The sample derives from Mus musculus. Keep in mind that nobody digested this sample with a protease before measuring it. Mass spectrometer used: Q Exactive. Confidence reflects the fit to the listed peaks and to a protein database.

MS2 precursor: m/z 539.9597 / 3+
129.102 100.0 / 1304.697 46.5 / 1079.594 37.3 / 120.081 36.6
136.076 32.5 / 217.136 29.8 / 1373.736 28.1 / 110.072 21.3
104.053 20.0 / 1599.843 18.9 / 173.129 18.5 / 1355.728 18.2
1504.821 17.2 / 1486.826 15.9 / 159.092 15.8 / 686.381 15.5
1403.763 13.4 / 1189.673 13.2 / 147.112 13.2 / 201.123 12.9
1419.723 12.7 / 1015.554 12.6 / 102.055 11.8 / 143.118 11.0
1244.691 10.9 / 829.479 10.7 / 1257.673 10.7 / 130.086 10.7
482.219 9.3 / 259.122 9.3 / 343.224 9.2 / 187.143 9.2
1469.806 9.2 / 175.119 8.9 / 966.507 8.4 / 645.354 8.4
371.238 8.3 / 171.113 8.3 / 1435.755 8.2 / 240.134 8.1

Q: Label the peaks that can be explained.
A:
ion	m/z
y1	147.112
y5	645.354
y7	829.479
y8	1015.554
y10	1244.691
y11	1373.736
y12	1486.826
y1-H2O	129.102
y1-NH3	130.086
y11-H2O	1355.728
y12-NH3	1469.806
a2	217.136
immonium E	102.055
immonium M	104.053
immonium W	159.092

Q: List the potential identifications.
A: MLETKWALLQEQK
Reliability: very strong

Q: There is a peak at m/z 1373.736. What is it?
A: m/z 1373.736 is assigned as y11, that is, the last 11 residues (ETKWALLQEQK), charge 1+.

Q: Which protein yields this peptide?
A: Keratin, type II cytoskeletal 7 (Krt7, Q9DCV7), residues 112 to 124.

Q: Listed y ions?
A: y1, y5, y7, y8, y10, y11 and y12.

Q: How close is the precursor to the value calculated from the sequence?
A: The calculated m/z is 539.9605, so the error is -1.4 ppm.